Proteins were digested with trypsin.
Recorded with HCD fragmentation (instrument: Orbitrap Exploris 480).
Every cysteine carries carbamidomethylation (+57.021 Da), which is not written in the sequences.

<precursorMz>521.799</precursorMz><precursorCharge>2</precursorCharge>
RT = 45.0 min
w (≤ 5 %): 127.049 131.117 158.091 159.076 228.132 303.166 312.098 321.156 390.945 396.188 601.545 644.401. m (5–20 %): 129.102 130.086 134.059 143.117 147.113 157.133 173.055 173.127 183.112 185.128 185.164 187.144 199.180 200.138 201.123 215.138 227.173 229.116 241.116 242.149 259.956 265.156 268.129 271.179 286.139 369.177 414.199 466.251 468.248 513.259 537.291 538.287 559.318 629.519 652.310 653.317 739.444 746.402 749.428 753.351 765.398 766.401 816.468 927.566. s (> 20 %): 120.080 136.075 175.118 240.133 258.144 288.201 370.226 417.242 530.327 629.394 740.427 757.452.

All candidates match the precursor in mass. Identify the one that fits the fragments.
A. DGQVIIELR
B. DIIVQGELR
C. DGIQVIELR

C, i.e. DGIQVIELR. Counting the matched b and y ions gives 7 for A, 5 for B and 11 for C.

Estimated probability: 99%
Peak identities:
175.12: y1
288.20: y2
417.24: y3
530.33: y4
629.39: y5
757.45: y6
927.57: y8
173.06: b2
286.14: b3
414.20: b4
513.26: b5
158.09: y1-NH3
739.44: y6-H2O
740.43: y6-NH3
370.23: y6-H2O^2
268.13: b3-H2O
396.19: b4-H2O
258.14: a3
200.14: int QV-CO
228.13: int QV
242.15: int IQ